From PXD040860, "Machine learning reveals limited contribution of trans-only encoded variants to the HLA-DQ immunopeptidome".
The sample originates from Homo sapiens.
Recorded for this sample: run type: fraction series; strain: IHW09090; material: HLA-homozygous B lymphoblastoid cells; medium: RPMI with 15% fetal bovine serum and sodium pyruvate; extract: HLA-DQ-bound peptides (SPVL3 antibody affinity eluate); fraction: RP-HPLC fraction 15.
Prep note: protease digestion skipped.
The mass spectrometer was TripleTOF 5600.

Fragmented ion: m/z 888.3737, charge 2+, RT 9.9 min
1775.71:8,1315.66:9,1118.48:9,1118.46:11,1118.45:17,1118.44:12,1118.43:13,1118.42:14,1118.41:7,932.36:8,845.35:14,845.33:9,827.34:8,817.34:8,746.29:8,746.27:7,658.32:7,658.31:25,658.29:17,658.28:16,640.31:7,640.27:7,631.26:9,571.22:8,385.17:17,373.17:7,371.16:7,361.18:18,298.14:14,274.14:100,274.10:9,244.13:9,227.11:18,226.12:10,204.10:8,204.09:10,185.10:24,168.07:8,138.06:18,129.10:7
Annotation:
274.14 → y3
361.18 → y4
658.31 → y7
244.13 → b2
373.17 → b3
631.26 → b5
746.29 → b6
845.35 → b7
932.36 → b8
1118.45 → b10
640.31 → y7-18
226.12 → b2-18
227.11 → b2-17
827.34 → b7-18
185.10 → SP internal
298.14 → PEA internal
371.16 → SGEP internal
385.17 → PEAS internal
Matches:
1. DKEEEDVSGEPEASPSA - near certain, 99%
Precursor mass error: -3.0 ppm
Protein: Translocon-associated protein subunit alpha (SSR1, P43307)
Protein's organism: Homo sapiens
Precursor neutral mass: 1774.733 Da
Order not shown by the fragments: D1-K2, G9-E10, P11-A13, P15-A17